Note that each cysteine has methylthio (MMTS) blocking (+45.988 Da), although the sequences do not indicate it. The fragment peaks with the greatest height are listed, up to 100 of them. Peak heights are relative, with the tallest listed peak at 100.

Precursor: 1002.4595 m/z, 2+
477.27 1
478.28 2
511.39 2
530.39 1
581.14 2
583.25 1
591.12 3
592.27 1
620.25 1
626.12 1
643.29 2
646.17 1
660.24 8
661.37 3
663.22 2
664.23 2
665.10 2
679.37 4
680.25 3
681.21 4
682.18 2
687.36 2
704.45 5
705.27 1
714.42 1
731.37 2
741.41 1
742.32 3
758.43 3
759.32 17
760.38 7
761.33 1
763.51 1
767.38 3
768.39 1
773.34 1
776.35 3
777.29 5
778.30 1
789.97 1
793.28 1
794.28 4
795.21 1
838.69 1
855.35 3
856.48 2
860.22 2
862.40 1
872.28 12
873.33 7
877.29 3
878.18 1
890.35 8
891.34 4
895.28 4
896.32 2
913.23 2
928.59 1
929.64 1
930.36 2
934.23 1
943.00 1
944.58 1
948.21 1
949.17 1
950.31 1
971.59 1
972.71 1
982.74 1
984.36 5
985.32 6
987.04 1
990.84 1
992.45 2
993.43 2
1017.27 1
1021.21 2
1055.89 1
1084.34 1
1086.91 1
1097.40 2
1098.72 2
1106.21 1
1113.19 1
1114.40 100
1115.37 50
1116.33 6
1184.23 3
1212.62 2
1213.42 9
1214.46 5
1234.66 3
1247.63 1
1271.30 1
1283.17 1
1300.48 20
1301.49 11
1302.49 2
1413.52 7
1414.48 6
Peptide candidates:
1) INDCVISVPSYFTNTER (very high, 99%)
Formula: C86H134N22O29S2
Error: -4.2 ppm
Organism: Bemisia tabaci
Order not fixed by the main ion series: I1-V5, P9-S10, F12-R17
Fragment matches:
m/z 591.12: b(5)
m/z 592.27: b(5) M+1
m/z 767.38: y(6)
m/z 768.39: y(6) M+1
m/z 872.28: b(8)-H2O
m/z 890.35: b(8)
m/z 891.34: b(8) M+1
m/z 930.36: y(7)
m/z 1114.40: y(9)
m/z 1115.37: y(9) M+1
m/z 1213.42: y(10)
m/z 1214.46: y(10) M+1
m/z 1300.48: y(11)
m/z 1301.49: y(11) M+1
m/z 1413.52: y(12)
m/z 1414.48: y(12) M+1

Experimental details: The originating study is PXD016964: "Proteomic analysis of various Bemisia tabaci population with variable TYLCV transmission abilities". This sample is of Bemisia tabaci origin. Sample details: material: whole adult insects; medium: cotton seedlings. Digested with trypsin. The experiment used LTQ Orbitrap Velos as its mass spectrometer. Fragment tolerance: 0.5 m/z.